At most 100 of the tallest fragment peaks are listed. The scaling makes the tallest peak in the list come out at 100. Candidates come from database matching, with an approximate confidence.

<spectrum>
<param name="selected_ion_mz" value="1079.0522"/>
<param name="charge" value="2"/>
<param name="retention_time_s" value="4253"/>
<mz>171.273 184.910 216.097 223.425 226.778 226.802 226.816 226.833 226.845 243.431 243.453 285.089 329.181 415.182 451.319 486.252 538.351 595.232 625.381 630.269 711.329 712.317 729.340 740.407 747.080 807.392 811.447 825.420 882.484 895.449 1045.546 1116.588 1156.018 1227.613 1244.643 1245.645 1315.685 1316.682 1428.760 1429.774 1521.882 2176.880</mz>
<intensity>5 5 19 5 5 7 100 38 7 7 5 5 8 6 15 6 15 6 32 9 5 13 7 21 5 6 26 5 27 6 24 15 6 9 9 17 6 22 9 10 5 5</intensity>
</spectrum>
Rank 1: TNLEGDVLAQAYAADSSK[+304.2071]
Reliability: very strong
Molecular formula: C86[13C]7H150N22[15N]2O34 | Calculated mass: 2156.0922 Da | Intensity explained: 52% | Bond coverage: 14 of 17 | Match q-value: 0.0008 | Protein's organism: Bdellovibrio bacteriovorus | Neutral mass: 2156.090 Da | Order taken from the database: T1-N2, E4-D6
Peak annotations: b2 (216.097), b3 (329.181), int LEGD (415.182), y1 (451.319), y2 (538.351), y3 (625.381), b6 (630.269), b7-H2O (711.329), b7-NH3 (712.317), b7 (729.340), y4 (740.407), y5 (811.447), y6 (882.484), b9-H2O (895.449), y7 (1045.546), y8 (1116.588), y9-NH3 (1227.613), y9 (1244.643), y10 (1315.685), y11 (1428.760), y11 isotope (1429.774)

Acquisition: The enzyme used for digestion was trypsin. Instrument used: Orbitrap Fusion Lumos.